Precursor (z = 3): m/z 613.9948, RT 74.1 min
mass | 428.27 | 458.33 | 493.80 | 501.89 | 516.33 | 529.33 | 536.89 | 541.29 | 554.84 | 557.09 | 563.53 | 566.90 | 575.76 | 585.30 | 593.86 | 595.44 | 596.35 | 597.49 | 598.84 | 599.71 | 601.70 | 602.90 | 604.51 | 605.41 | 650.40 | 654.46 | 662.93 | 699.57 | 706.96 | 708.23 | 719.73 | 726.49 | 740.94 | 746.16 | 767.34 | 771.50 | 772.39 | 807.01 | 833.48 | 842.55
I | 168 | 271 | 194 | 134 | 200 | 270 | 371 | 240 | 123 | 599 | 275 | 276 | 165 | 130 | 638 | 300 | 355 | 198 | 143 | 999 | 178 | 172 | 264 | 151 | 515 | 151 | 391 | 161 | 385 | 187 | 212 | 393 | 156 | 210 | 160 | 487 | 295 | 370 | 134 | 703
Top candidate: [Carbamyl]-LAAEILEAAENRGNAVR 0.85; alternatively something unlisted 0.15
Mods: carbamylation on the N-terminus
Molecular formula: C76H130N26O27
Share of listed intensity explained: 41%
Cleavages seen: 10 of 16
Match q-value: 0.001
Order not fixed by the main ion series: E10-R12, G13-R17
Annotated peaks: y8++ 458.33 | y9++ 493.80 | y5 516.33 | y10++ 529.33 | b5 541.29 | y11++ 593.86 | y12++ 650.40 | b12++ 662.93 | y13++ 706.96 | y14++ 771.50 | y15++ 807.01 | b16++ or y16-H2O++ 833.48 | y16++ 842.55

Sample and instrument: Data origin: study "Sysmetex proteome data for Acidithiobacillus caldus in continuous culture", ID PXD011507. Source species: Acidithiobacillus caldus. The sample: strain: DSM 8584; genome: GCF_000175575.2; setting: axenic continuous culture, 38 °C; medium: Mackintosh basal salt medium with 5 mM potassium tetrathionate, pH 2.0. The peptides come from proteins digested with trypsin. Mass spectrometer: LTQ Orbitrap Elite. Fragmentation method: CID. Fragments were measured at unit resolution, so match them within 0.5 m/z.